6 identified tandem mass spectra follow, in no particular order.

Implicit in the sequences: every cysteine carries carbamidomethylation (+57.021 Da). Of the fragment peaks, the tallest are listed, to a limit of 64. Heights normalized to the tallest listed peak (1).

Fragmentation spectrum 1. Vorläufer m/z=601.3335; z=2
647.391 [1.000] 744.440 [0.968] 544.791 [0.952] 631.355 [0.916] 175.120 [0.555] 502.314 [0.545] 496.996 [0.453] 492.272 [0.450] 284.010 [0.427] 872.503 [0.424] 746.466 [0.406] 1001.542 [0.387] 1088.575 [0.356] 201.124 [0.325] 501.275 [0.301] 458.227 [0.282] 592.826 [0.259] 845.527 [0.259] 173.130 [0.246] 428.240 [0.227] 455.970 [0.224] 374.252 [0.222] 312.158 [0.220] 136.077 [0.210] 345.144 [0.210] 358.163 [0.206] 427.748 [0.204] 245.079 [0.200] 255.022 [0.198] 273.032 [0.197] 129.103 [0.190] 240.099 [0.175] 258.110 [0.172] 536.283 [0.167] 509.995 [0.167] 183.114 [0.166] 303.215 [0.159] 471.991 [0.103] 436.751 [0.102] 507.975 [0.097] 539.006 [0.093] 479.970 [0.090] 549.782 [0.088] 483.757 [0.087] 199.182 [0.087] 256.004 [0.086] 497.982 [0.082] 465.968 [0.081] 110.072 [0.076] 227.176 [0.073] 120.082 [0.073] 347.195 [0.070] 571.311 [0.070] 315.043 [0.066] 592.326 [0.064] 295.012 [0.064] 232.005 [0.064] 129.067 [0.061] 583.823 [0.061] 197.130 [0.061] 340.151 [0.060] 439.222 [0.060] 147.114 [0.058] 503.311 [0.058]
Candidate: LSEQLEQAKR
How sure: 0.99
Modifications: none | Monoisotopic mass: 1200.6463 Da | Bond coverage: 9 of 9 | Taxon: Homo sapiens
Peak identities:
647.391 [1.000][unknown] 744.440 [0.968][y6] 544.791 [0.952][y9^2] 631.355 [0.916][y5] 175.120 [0.555][y1] 502.314 [0.545][y4] 496.996 [0.453][unknown] 492.272 [0.450][y8-H2O^2] 284.010 [0.427][unknown] 872.503 [0.424][y7] 746.466 [0.406][unknown] 1001.542 [0.387][y8] 1088.575 [0.356][y9] 201.124 [0.325][b2] 501.275 [0.301][y8^2] 458.227 [0.282][b4] 592.826 [0.259][unknown] 845.527 [0.259][unknown] 173.130 [0.246][a2] 428.240 [0.227][y7-NH3^2] 455.970 [0.224][unknown] 374.252 [0.222][y3] 312.158 [0.220][b3-H2O] 136.077 [0.210][unknown] 345.144 [0.210][internal SEQ] 358.163 [0.206][unknown] 427.748 [0.204][y7-H2O^2] 245.079 [0.200][unknown] 255.022 [0.198][unknown] 273.032 [0.197][unknown] 129.103 [0.190][unknown] 240.099 [0.175][internal EQ-H2O] 258.110 [0.172][internal EQ] 536.283 [0.167][y9-NH3^2] 509.995 [0.167][unknown] 183.114 [0.166][b2-H2O] 303.215 [0.159][y2] 471.991 [0.103][unknown] 436.751 [0.102][y7^2] 507.975 [0.097][unknown] 539.006 [0.093][unknown] 479.970 [0.090][unknown] 549.782 [0.088][unknown] 483.757 [0.087][unknown] 199.182 [0.087][unknown] 256.004 [0.086][unknown] 497.982 [0.082][unknown] 465.968 [0.081][unknown] 110.072 [0.076][unknown] 227.176 [0.073][unknown] 120.082 [0.073][unknown] 347.195 [0.070][unknown] 571.311 [0.070][b5] 315.043 [0.066][unknown] 592.326 [0.064][precursor-H2O^2] 295.012 [0.064][unknown] 232.005 [0.064][unknown] 129.067 [0.061][unknown] 583.823 [0.061][unknown] 197.130 [0.061][unknown] 340.151 [0.060][unknown] 439.222 [0.060][unknown] 147.114 [0.058][unknown] 503.311 [0.058][unknown]

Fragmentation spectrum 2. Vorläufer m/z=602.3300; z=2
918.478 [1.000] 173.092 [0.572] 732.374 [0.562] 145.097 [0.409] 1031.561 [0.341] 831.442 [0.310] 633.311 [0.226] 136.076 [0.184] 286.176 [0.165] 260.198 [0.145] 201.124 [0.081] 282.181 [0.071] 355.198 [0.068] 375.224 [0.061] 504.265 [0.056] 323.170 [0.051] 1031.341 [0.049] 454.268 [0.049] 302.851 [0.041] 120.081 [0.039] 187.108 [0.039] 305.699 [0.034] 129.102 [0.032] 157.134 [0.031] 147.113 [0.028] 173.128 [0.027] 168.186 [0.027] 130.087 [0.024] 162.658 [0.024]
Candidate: TAISVVEEDLK
How sure: 0.99
Modifications: none | Monoisotopic mass: 1202.6394 Da | Bond coverage: 9 of 10 | Taxon: Homo sapiens
Peak identities:
918.478 [1.000][y8] 173.092 [0.572][b2] 732.374 [0.562][y6] 145.097 [0.409][a2] 1031.561 [0.341][y9] 831.442 [0.310][y7] 633.311 [0.226][y5] 136.076 [0.184][unknown] 286.176 [0.165][b3] 260.198 [0.145][y2] 201.124 [0.081][internal IS] 282.181 [0.071][unknown] 355.198 [0.068][b4-H2O] 375.224 [0.061][y3] 504.265 [0.056][y4] 323.170 [0.051][unknown] 1031.341 [0.049][unknown] 454.268 [0.049][b5-H2O] 302.851 [0.041][unknown] 120.081 [0.039][unknown] 187.108 [0.039][internal SV] 305.699 [0.034][unknown] 129.102 [0.032][y1-H2O] 157.134 [0.031][unknown] 147.113 [0.028][y1] 173.128 [0.027][internal IS-CO] 168.186 [0.027][unknown] 130.087 [0.024][y1-NH3] 162.658 [0.024][unknown]

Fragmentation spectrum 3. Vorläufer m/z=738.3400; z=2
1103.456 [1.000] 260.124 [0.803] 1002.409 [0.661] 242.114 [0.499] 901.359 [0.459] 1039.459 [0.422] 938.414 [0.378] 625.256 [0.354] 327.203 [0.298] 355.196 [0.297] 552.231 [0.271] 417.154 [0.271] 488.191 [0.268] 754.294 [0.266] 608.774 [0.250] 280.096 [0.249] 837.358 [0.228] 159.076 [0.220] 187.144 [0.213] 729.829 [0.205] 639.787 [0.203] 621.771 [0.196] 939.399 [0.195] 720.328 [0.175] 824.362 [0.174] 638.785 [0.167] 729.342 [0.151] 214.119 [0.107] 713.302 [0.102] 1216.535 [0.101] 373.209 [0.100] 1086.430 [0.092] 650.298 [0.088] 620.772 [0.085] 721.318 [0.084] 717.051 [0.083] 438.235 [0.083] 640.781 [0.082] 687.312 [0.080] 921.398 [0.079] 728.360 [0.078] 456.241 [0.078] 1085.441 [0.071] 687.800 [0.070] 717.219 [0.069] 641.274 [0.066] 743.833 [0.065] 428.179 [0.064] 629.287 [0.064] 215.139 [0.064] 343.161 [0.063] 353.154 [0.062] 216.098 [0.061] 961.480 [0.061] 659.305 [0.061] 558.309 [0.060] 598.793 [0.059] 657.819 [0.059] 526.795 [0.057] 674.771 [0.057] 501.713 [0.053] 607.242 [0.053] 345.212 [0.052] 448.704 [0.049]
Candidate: TGTITTFEHAHNM[Oxidation]
How sure: 0.90
Modifications: oxidation on M13 | Monoisotopic mass: 1474.6511 Da | Bond coverage: 11 of 12 | Taxon: Homo sapiens
Peak identities:
1103.456 [1.000][y9] 260.124 [0.803][b3] 1002.409 [0.661][y8] 242.114 [0.499][b3-H2O] 901.359 [0.459][y7] 1039.459 [0.422][y9-CH4SO] 938.414 [0.378][y8-CH4SO] 625.256 [0.354][y5] 327.203 [0.298][unknown] 355.196 [0.297][b4-H2O] 552.231 [0.271][y9^2] 417.154 [0.271][y3] 488.191 [0.268][y4] 754.294 [0.266][y6] 608.774 [0.250][y10^2] 280.096 [0.249][y2] 837.358 [0.228][y7-CH4SO] 159.076 [0.220][b2] 187.144 [0.213][internal TI-CO] 729.829 [0.205][unknown] 639.787 [0.203][unknown] 621.771 [0.196][unknown] 939.399 [0.195][unknown] 720.328 [0.175][unknown] 824.362 [0.174][unknown] 638.785 [0.167][unknown] 729.342 [0.151][unknown] 214.119 [0.107][unknown] 713.302 [0.102][unknown] 1216.535 [0.101][y10] 373.209 [0.100][b4] 1086.430 [0.092][y9-NH3] 650.298 [0.088][y11-H2O^2] 620.772 [0.085][unknown] 721.318 [0.084][unknown] 717.051 [0.083][unknown] 438.235 [0.083][unknown] 640.781 [0.082][unknown] 687.312 [0.080][unknown] 921.398 [0.079][unknown] 728.360 [0.078][unknown] 456.241 [0.078][b5-H2O] 1085.441 [0.071][y9-H2O] 687.800 [0.070][y12^2] 717.219 [0.069][unknown] 641.274 [0.066][unknown] 743.833 [0.065][unknown] 428.179 [0.064][unknown] 629.287 [0.064][unknown] 215.139 [0.064][internal TI] 343.161 [0.063][unknown] 353.154 [0.062][y3-CH4SO] 216.098 [0.061][y2-CH4SO] 961.480 [0.061][unknown] 659.305 [0.061][y11^2] 558.309 [0.060][unknown] 598.793 [0.059][b11^2] 657.819 [0.059][unknown] 526.795 [0.057][unknown] 674.771 [0.057][unknown] 501.713 [0.053][y8^2] 607.242 [0.053][unknown] 345.212 [0.052][a4] 448.704 [0.049][unknown]

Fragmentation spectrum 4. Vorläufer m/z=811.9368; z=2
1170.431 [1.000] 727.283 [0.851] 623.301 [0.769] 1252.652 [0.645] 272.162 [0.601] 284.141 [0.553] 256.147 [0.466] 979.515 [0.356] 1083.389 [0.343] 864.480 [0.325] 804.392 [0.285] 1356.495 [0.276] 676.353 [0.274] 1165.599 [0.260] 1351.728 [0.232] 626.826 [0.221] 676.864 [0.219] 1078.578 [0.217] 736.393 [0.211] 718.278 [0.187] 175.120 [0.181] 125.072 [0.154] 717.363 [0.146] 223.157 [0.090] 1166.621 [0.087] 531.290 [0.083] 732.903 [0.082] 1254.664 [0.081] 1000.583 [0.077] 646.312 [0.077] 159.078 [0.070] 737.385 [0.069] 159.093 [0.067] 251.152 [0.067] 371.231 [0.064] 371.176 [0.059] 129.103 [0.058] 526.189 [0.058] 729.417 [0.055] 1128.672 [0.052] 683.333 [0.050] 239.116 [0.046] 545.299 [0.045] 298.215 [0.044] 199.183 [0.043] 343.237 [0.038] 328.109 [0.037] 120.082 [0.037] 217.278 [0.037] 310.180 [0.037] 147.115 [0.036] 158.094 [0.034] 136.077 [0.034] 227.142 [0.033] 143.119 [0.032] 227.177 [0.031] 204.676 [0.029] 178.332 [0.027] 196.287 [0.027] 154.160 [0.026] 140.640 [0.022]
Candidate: SAIVSSVDKIPYGMR
How sure: 0.99
Modifications: none | Monoisotopic mass: 1621.8498 Da | Bond coverage: 10 of 14 | Taxon: Homo sapiens
Peak identities:
1170.431 [1.000][unknown] 727.283 [0.851][unknown] 623.301 [0.769][y5] 1252.652 [0.645][y11] 272.162 [0.601][b3] 284.141 [0.553][unknown] 256.147 [0.466][unknown] 979.515 [0.356][y8] 1083.389 [0.343][unknown] 864.480 [0.325][y7] 804.392 [0.285][unknown] 1356.495 [0.276][unknown] 676.353 [0.274][y12^2] 1165.599 [0.260][y10] 1351.728 [0.232][y12] 626.826 [0.221][y11^2] 676.864 [0.219][unknown] 1078.578 [0.217][y9] 736.393 [0.211][y6] 718.278 [0.187][unknown] 175.120 [0.181][y1] 125.072 [0.154][unknown] 717.363 [0.146][unknown] 223.157 [0.090][unknown] 1166.621 [0.087][unknown] 531.290 [0.083][y9-NH3^2] 732.903 [0.082][y13^2] 1254.664 [0.081][unknown] 1000.583 [0.077][b10] 646.312 [0.077][unknown] 159.078 [0.070][b2] 737.385 [0.069][unknown] 159.093 [0.067][unknown] 251.152 [0.067][unknown] 371.231 [0.064][b4] 371.176 [0.059][unknown] 129.103 [0.058][unknown] 526.189 [0.058][unknown] 729.417 [0.055][unknown] 1128.672 [0.052][unknown] 683.333 [0.050][unknown] 239.116 [0.046][unknown] 545.299 [0.045][b6] 298.215 [0.044][unknown] 199.183 [0.043][unknown] 343.237 [0.038][a4] 328.109 [0.037][unknown] 120.082 [0.037][unknown] 217.278 [0.037][unknown] 310.180 [0.037][unknown] 147.115 [0.036][unknown] 158.094 [0.034][y1-NH3] 136.077 [0.034][immonium Y] 227.142 [0.033][unknown] 143.119 [0.032][unknown] 227.177 [0.031][unknown] 204.676 [0.029][unknown] 178.332 [0.027][unknown] 196.287 [0.027][unknown] 154.160 [0.026][unknown] 140.640 [0.022][unknown]

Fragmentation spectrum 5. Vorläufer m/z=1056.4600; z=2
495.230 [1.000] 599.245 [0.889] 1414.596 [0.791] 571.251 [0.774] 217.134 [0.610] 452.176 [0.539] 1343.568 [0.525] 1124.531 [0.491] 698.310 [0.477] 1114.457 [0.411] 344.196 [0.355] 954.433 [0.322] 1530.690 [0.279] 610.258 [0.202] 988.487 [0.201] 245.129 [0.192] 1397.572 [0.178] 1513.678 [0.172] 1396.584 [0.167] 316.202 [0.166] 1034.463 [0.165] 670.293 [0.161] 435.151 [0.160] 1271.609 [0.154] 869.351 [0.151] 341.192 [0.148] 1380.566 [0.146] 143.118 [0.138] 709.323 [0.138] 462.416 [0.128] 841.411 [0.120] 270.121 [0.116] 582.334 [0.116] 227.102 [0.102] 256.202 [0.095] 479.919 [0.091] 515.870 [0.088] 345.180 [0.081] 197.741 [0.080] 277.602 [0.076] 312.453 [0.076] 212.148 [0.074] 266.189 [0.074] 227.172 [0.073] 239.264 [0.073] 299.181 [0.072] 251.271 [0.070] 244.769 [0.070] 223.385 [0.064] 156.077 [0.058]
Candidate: [Gln->pyro-Glu]-QNEPFVATQSSACVDGPANH
How sure: 0.98
Modifications: cyclisation to pyroglutamate on the N-terminus | Monoisotopic mass: 2110.9014 Da | Bond coverage: 11 of 19 | Taxon: Homo sapiens
Peak identities:
495.230 [1.000][y5] 599.245 [0.889][b5] 1414.596 [0.791][y14] 571.251 [0.774][a5] 217.134 [0.610][internal PF-CO] 452.176 [0.539][b4] 1343.568 [0.525][y13] 1124.531 [0.491][unknown] 698.310 [0.477][b6] 1114.457 [0.411][y11] 344.196 [0.355][internal PFV] 954.433 [0.322][unknown] 1530.690 [0.279][unknown] 610.258 [0.202][y6] 988.487 [0.201][unknown] 245.129 [0.192][internal PF] 1397.572 [0.178][y14-NH3] 1513.678 [0.172][y15] 1396.584 [0.167][y14-H2O] 316.202 [0.166][unknown] 1034.463 [0.165][unknown] 670.293 [0.161][unknown] 435.151 [0.160][b4-NH3] 1271.609 [0.154][unknown] 869.351 [0.151][y8] 341.192 [0.148][unknown] 1380.566 [0.146][unknown] 143.118 [0.138][unknown] 709.323 [0.138][y7] 462.416 [0.128][unknown] 841.411 [0.120][unknown] 270.121 [0.116][y2] 582.334 [0.116][unknown] 227.102 [0.102][internal EP] 256.202 [0.095][unknown] 479.919 [0.091][unknown] 515.870 [0.088][unknown] 345.180 [0.081][unknown] 197.741 [0.080][unknown] 277.602 [0.076][unknown] 312.453 [0.076][unknown] 212.148 [0.074][unknown] 266.189 [0.074][unknown] 227.172 [0.073][unknown] 239.264 [0.073][unknown] 299.181 [0.072][unknown] 251.271 [0.070][unknown] 244.769 [0.070][unknown] 223.385 [0.064][unknown] 156.077 [0.058][y1]

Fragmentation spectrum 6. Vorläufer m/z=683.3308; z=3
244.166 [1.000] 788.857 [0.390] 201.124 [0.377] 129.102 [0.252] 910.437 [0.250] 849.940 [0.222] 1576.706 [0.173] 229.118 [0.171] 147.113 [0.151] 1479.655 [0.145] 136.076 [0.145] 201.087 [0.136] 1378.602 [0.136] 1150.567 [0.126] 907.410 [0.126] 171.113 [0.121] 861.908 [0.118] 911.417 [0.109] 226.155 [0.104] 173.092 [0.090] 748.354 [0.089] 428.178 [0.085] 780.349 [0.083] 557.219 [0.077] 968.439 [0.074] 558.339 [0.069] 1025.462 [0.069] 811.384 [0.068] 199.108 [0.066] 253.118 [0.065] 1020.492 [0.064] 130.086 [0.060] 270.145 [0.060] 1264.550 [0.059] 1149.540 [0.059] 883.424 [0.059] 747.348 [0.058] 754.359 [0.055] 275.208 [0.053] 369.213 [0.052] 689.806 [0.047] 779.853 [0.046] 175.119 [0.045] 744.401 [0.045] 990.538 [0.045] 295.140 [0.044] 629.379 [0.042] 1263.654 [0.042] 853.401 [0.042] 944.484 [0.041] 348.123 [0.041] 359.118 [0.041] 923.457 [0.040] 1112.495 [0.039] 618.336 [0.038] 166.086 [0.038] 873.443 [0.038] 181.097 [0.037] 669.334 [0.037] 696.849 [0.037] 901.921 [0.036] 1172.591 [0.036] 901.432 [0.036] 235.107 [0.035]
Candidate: VEPTNDEICEAFRKDPK
How sure: 0.99
Modifications: only the fixed ones | Monoisotopic mass: 2046.9681 Da | Bond coverage: 10 of 16 | Taxon: Homo sapiens
Peak identities:
244.166 [1.000][y2] 788.857 [0.390][unknown] 201.124 [0.377][a2] 129.102 [0.252][y1-H2O] 910.437 [0.250][y15^2] 849.940 [0.222][unknown] 1576.706 [0.173][unknown] 229.118 [0.171][b2] 147.113 [0.151][y1] 1479.655 [0.145][unknown] 136.076 [0.145][unknown] 201.087 [0.136][unknown] 1378.602 [0.136][unknown] 1150.567 [0.126][y9] 907.410 [0.126][unknown] 171.113 [0.121][unknown] 861.908 [0.118][y14^2] 911.417 [0.109][unknown] 226.155 [0.104][y2-H2O] 173.092 [0.090][unknown] 748.354 [0.089][unknown] 428.178 [0.085][internal PTND] 780.349 [0.083][unknown] 557.219 [0.077][internal PTNDE] 968.439 [0.074][unknown] 558.339 [0.069][unknown] 1025.462 [0.069][unknown] 811.384 [0.068][y13^2] 199.108 [0.066][unknown] 253.118 [0.065][unknown] 1020.492 [0.064][unknown] 130.086 [0.060][y1-NH3] 270.145 [0.060][unknown] 1264.550 [0.059][unknown] 1149.540 [0.059][unknown] 883.424 [0.059][unknown] 747.348 [0.058][unknown] 754.359 [0.055][y12^2] 275.208 [0.053][unknown] 369.213 [0.052][unknown] 689.806 [0.047][unknown] 779.853 [0.046][unknown] 175.119 [0.045][unknown] 744.401 [0.045][unknown] 990.538 [0.045][y8] 295.140 [0.044][unknown] 629.379 [0.042][unknown] 1263.654 [0.042][y10] 853.401 [0.042][y14-NH3^2] 944.484 [0.041][unknown] 348.123 [0.041][unknown] 359.118 [0.041][internal NDE] 923.457 [0.040][unknown] 1112.495 [0.039][unknown] 618.336 [0.038][unknown] 166.086 [0.038][unknown] 873.443 [0.038][unknown] 181.097 [0.037][unknown] 669.334 [0.037][unknown] 696.849 [0.037][y11^2] 901.921 [0.036][y15-NH3^2] 1172.591 [0.036][unknown] 901.432 [0.036][y15-H2O^2] 235.107 [0.035][unknown]

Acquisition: The sample is from Homo sapiens. Ion dissociation was performed by HCD.